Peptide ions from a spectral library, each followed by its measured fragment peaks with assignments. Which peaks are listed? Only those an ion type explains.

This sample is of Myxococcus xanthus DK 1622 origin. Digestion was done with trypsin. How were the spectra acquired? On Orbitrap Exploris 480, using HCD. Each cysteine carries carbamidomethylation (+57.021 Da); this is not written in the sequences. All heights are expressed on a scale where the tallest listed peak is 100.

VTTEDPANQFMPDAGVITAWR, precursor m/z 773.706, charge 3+
{284.124, 9.4} [int DPA] {341.146, 6.5} [int PDAG] {346.125, 3.8} [int TED] {361.199, 3.3} [y2] {411.200, 6.5} [int PANQ] {432.237, 6.3} [y3]
{440.215, 6.6} [int PDAGV] {533.284, 17.9} [y4] {543.291, 34.9} [y10++] {546.238, 8.1} [b5] {558.266, 4.2} [int PANQF] {608.810, 5.7} [y11++]
{646.368, 29.7} [y5] {689.310, 3.1} [int PANQFM] {714.326, 6.1} [b7] {745.438, 7.5} [y6] {802.461, 23.0} [y7] {828.367, 5.5} [b8]
{873.496, 19.1} [y8] {938.424, 3.1} [b9-H2O] {939.415, 6.9} [b9-NH3] {956.434, 26.0} [b9] {988.521, 11.4} [y9] {1085.575, 100.0} [y10]
{1103.506, 15.6} [b10] {1216.612, 11.5} [y11] {1234.533, 8.8} [b11] {1363.678, 4.0} [y12]
Assignment confidence: 99%